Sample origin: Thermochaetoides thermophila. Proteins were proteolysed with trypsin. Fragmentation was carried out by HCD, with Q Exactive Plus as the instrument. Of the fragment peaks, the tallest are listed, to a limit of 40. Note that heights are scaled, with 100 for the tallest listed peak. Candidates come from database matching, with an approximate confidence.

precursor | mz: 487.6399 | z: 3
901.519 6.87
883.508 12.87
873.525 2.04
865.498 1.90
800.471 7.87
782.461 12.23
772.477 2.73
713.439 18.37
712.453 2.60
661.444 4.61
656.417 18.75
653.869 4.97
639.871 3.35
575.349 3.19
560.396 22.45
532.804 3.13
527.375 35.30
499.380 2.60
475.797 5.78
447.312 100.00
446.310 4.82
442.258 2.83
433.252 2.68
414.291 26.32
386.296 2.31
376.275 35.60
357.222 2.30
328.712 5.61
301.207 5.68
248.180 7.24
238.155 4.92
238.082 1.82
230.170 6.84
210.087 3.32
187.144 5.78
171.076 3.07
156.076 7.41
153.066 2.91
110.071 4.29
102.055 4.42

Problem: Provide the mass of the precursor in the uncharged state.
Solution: First m/z − 1.00728, then × 3: 1459.898 Da.

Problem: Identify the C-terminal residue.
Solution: It is lysine (K).

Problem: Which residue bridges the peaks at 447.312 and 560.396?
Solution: Between the peaks lies a gap of 113.084, matching leucine or isoleucine (L/I), for which the residue mass is 113.084.

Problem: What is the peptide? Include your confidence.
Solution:
* (tmt)-ALIEGSTLAK(tmt) [very strong, 99%]

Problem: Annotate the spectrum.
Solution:
  447.312 y2
  376.275 y1
  527.375 b3
  414.291 b2
  560.396 y3
  656.417 b4
  713.439 b5
  883.508 b7-H2O
  782.461 b6-H2O
  800.471 b6
  901.519 b7
  230.170 whole tag
  301.207 b1
  661.444 y4
  102.055 imm(E)
  772.477 a6
  499.380 a3
  386.296 a2
  873.525 a7

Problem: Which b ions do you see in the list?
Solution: b1, b2, b3, b4, b5, b6 and b7.